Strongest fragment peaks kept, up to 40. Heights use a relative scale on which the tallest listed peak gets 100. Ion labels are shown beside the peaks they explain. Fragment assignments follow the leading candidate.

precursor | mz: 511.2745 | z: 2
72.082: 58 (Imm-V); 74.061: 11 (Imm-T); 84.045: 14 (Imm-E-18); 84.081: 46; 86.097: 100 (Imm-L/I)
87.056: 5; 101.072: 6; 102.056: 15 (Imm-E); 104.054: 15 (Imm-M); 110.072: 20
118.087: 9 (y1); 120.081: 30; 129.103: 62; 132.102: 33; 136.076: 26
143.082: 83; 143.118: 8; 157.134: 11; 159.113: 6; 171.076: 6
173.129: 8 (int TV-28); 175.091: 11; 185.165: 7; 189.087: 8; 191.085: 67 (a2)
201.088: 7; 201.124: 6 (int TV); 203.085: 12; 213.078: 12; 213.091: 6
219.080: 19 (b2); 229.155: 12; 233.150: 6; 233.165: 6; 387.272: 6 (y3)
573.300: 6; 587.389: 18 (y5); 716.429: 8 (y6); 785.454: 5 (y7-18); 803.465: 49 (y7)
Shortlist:
- SMSETVRLV (99%)
Formula: C42H76N12O15S | Calculated monoisotopic mass: 1020.5274 Da | Matched intensity: 48% | Bond coverage: 5 of 8 | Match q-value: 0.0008 | Protein match: Protein ERGIC-53 (LMAN1, P49257) | Order not fixed by the main ion series: S1-M2, T5-V6, R7-L8

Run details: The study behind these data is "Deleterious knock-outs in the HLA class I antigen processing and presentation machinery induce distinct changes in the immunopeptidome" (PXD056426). The sample originates from Homo sapiens. Recorded for this sample: strain: HAP1; material: cultured cells; extract: HLA class I immunopeptides (W6/32 immunoprecipitation). No protease step here; the peptides were measured undigested. Spectra from Q Exactive HF, fragmentation method HCD.